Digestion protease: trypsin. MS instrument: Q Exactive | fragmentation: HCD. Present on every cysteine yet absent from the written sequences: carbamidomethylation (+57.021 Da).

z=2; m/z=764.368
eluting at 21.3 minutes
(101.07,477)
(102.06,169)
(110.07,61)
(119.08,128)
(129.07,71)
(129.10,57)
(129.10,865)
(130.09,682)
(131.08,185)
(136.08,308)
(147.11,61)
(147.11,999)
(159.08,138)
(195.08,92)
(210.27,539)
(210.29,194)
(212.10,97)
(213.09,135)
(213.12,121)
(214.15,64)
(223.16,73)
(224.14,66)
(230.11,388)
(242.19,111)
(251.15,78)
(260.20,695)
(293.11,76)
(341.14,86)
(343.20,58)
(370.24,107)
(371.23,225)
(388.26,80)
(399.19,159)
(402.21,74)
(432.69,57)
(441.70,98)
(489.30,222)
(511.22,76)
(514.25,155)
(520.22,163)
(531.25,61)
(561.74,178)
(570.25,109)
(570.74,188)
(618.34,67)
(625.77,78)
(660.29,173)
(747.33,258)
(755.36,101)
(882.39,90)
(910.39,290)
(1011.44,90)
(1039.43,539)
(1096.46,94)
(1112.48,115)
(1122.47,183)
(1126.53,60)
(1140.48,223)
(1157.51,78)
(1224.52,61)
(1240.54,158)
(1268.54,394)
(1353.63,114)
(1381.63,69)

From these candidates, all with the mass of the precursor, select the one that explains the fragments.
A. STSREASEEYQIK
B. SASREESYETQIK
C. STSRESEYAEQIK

B fits best.

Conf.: confident
Fragment annotation: 101.07 is Q immonium | 102.06 is E immonium | 129.10 is y1-H2O | 130.09 is y1-NH3 | 131.08 is a2 | 136.08 is Y immonium | 147.11 is y1 | 159.08 is b2 | 212.10 is internal TQ-H2O | 230.11 is internal TQ | 242.19 is y2-H2O | 260.20 is y2 | 293.11 is internal YE | 343.20 is internal TQI | 370.24 is y3-H2O | 371.23 is y3-NH3 | 388.26 is y3 | 402.21 is b4 | 489.30 is y4 | 511.22 is b9-H2O++ | 520.22 is b9++ | 531.25 is b5 | 561.74 is b10-H2O++ | 570.74 is b10++ | 618.34 is y5 | 625.77 is b11-H2O++ | 660.29 is b6 | 747.33 is b7 | 755.36 is precursor-H2O++ | 882.39 is a8 | 910.39 is b8 | 1011.44 is a9 | 1039.43 is b9 | 1112.48 is a10 | 1122.47 is b10-H2O | 1126.53 is y9 | 1140.48 is b10 | 1240.54 is a11 | 1268.54 is b11 | 1353.63 is a12 | 1381.63 is b12